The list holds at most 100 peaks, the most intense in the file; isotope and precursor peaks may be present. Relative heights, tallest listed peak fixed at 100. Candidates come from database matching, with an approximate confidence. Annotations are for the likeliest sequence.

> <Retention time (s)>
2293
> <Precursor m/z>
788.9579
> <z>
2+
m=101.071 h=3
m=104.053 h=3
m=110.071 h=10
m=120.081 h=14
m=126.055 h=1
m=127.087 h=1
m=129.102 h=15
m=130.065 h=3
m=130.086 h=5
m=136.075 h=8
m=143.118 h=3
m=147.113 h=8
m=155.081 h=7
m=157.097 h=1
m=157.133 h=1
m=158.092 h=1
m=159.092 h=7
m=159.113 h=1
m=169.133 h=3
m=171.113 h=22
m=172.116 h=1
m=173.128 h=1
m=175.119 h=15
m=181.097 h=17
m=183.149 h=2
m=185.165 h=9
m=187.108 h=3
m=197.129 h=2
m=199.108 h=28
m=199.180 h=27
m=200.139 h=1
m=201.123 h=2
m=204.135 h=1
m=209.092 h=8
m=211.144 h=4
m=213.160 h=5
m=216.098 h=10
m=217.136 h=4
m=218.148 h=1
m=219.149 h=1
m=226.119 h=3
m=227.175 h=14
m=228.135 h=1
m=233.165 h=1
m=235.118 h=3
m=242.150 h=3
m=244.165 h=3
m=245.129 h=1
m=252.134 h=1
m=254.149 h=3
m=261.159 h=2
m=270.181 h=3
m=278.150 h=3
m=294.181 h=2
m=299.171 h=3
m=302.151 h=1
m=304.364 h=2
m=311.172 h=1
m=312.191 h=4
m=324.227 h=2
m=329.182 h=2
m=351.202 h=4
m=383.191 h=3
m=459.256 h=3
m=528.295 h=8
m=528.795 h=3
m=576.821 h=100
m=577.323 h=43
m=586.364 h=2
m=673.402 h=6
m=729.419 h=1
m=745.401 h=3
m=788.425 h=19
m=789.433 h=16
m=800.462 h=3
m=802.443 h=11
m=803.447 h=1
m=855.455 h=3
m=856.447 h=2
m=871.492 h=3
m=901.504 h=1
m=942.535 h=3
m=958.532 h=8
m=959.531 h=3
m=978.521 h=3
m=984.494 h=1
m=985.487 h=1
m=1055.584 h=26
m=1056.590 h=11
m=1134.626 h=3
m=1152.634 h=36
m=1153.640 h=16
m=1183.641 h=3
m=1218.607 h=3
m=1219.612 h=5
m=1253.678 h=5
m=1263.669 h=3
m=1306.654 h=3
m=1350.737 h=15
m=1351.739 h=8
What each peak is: y1+ at 175.119 | y6+ at 586.364 | y7+ at 673.402 | y8+ at 802.443 | y9+ at 901.504 | y10+ at 958.532 | y11+ at 1055.584 | y11++ at 528.295 | y12+ at 1152.634 | y12++ at 576.821 | y13+ at 1253.678 | y14+ at 1350.737 | b2+ at 227.175 | b3+ at 324.227 | y1-NH3+ at 158.092 | y12-H2O+ at 1134.626 | a2+ at 199.180 | internal PG-CO at 127.087 | internal GV-CO at 129.102 | internal PG at 155.081 | internal GV at 157.097 | internal PT-CO at 171.113 | internal PT-H2O at 181.097 | internal LP-CO at 183.149 | internal LV-CO at 185.165 | internal PT at 199.108 | internal LP at 211.144 | internal LV at 213.160 | internal SGA at 216.098 | internal PPG at 252.134 | internal PGV at 254.149 | internal LPT-H2O at 294.181 | internal LPT at 312.191 | internal PPGV at 351.202 | internal PGVE at 383.191 | internal PT-CO iso1 at 172.116 | y11++ iso1 at 528.795 | y12++ iso1 at 577.323 | y8+ iso1 at 803.447 | y10+ iso1 at 959.531 | y11+ iso1 at 1056.590 | y12+ iso1 at 1153.640 | y14+ iso1 at 1351.739
Sequences that fit:
1. ILPTPPGVESGAALVR 99%
Modifications: none
Chemical formula: C71H121N19O21
Monoisotopic mass: 1575.8984 Da
Mass error: +1.8 ppm
Explained intensity: 71%
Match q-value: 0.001
From protein: RRM domain-containing protein (PCOR1329_LOCUS7229, A0ABN9Q618)
Neutral mass: 1575.901 Da
Order not shown by the fragments: G11-V15

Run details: The specimen is from Prorocentrum donghaiense. The protease used was trypsin. For these measurements the instrument was Q Exactive HF and fragmentation was done by HCD.